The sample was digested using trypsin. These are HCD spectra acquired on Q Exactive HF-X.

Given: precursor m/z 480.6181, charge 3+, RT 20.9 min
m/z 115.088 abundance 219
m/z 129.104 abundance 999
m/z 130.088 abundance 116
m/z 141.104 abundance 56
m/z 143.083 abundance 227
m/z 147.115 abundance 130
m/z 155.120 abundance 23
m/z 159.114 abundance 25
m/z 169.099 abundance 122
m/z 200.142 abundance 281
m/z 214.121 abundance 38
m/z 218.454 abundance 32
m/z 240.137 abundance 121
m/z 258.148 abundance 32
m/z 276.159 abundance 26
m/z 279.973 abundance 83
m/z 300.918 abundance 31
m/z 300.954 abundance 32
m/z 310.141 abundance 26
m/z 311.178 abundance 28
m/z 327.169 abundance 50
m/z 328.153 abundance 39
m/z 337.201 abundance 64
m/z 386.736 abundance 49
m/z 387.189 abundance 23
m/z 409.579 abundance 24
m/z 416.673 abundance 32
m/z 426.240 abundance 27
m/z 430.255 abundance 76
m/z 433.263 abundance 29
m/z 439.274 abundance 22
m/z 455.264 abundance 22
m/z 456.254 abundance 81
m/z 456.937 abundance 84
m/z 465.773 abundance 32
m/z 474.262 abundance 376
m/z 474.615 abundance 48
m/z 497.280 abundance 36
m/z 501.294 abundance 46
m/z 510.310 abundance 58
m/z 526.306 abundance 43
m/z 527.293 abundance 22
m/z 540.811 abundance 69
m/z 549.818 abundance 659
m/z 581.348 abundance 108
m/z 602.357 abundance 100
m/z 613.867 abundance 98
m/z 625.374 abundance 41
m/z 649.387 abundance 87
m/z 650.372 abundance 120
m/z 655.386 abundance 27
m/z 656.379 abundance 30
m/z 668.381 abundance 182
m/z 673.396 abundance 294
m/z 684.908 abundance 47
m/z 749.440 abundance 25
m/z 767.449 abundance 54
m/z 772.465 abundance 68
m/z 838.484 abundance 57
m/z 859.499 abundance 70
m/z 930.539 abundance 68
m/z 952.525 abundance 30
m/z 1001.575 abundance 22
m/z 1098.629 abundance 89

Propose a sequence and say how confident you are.
- AAAKPAASVAKPTEK (0.99)

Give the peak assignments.
y1 = 147.115, y2 = 276.159, y4 = 474.262, y5 = 602.357, y6 = 673.396, y6++ = 337.201, y7 = 772.465, y7++ = 386.736, y8 = 859.499, y8++ = 430.255, y9 = 930.539, y9++ = 465.773, y10 = 1001.575, y10++ = 501.294, y11 = 1098.629, y11++ = 549.818, y12++ = 613.867, y12+++ = 409.579, y13++ = 649.387, y14++ = 684.908, y14+++ = 456.937, b2 = 143.083, b3 = 214.121, b5 = 439.274, b6 = 510.310, b7 = 581.348, b8 = 668.381, b9 = 767.449, b10 = 838.484, y1-H2O = 129.104, y1-NH3 = 130.088, y2-H2O = 258.148, y4-H2O = 456.254, y6-H2O = 655.386, y11-H2O++ = 540.811, b8-H2O = 650.372, b9-H2O = 749.440, a2 = 115.088, prec-H2O+++ = 474.615, int(PA-CO) = 141.104, int(PA) = 169.099, int(AK) = 200.142, int(PAA) = 240.137, int(PTE-H2O) = 310.141, int(PAAS) = 327.169, int(PTE) = 328.153, int(PAASV) = 426.240, int(PAASVA) = 497.280